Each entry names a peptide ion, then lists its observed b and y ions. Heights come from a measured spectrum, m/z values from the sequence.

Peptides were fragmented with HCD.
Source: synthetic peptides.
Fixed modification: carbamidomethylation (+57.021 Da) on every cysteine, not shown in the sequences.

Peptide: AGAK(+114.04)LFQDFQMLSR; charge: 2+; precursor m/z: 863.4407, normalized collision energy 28
175.119	8	y1
262.151	20	y2
375.235	10	y3
442.241	36	b4
506.276	15	y4
555.325	39	b5
634.334	12	y5
702.393	21	b6
763.893	20	y11(2+)
781.403	21	y6
799.411	14	y12(2+)
827.922	5	y13(2+)
830.452	10	b7
896.429	34	y7
945.479	8	b8
1024.488	58	y8
1092.547	5	b9
1171.556	100	y9
1220.606	3	b10
1284.641	69	y10
1351.646	4	b11
1464.730	5	b12
1526.778	2	y11

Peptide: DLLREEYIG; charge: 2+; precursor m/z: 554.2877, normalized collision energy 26
189.123	17	y2
229.118	5	b2
352.187	1	y3
378.698	4	b6(2+)
460.230	11	b7(2+)
498.303	1	b4
516.772	1	b8(2+)
756.389	25	b6
766.373	2	y6
879.457	5	y7
919.452	100	b7

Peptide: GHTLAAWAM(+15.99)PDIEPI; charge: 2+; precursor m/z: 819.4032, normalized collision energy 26
132.102	6	y1
229.155	100	y2
358.197	5	y3
478.226	2	b9(2+)
480.257	4	b5
551.294	5	b6
640.808	3	b12(2+)
683.361	12	y6
705.330	5	b13(2+)
737.373	8	b7
808.410	10	b8
830.396	2	y7
955.445	27	b9
1167.525	3	b11
1280.609	10	b12
1409.652	43	b13

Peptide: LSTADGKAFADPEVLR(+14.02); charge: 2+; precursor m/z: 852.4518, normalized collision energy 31
189.135	12	y1
201.123	4	b2
302.171	2	b3
401.287	3	y3
488.235	8	b5
580.327	4	y10(2+)
608.838	9	y11(2+)
627.382	100	y5
666.351	8	y12(2+)
673.352	4	b7
701.870	4	y13(2+)
742.409	15	y6
744.389	14	b8
752.394	16	y14(2+)
795.910	18	y15(2+)
813.446	26	y7
891.457	10	b9
960.515	41	y8
1031.552	73	y9
1077.521	21	b11
1159.647	7	y10
1216.668	13	y11
1331.695	13	y12

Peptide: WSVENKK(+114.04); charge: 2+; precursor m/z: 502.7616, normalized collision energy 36
261.156	49	y1
274.119	19	b2
389.251	71	y2
503.294	100	y3
632.336	47	y4
731.405	37	y5
818.437	55	y6

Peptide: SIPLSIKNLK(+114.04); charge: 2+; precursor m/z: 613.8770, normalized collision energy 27
201.123	5	b2
261.156	5	y1
298.176	3	b3
370.239	2	b7(2+)
374.240	1	y2
411.260	1	b4
488.283	1	y3
513.819	100	y8(2+)
616.378	4	y4
729.462	2	y5
816.494	16	y6
929.578	4	y7
1026.631	15	y8

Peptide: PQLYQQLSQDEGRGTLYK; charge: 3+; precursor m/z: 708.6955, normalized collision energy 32
147.113	21	y1
226.119	100	b2
310.176	23	y2
339.203	38	b3
397.730	3	y7(2+)
423.260	4	y3
462.251	11	y8(2+)
502.266	11	b4
519.764	2	y9(2+)
581.329	3	y5
583.794	3	y10(2+)
627.310	14	y11(2+)
630.325	8	b5
683.852	12	y12(2+)
747.881	14	y13(2+)
758.383	10	b6
772.379	1	b13(2+)
794.452	8	y7
811.910	18	y14(2+)
851.413	6	b15(2+)
871.467	4	b7
893.442	43	y15(2+)
907.955	5	b16(2+)
923.495	10	y8
949.984	50	y16(2+)
958.499	1	b8
989.487	1	b17(2+)
1014.013	13	y17(2+)
1038.521	9	y9
1166.580	6	y10
1201.585	2	b10
1253.612	17	y11
1366.696	6	y12
1494.755	3	y13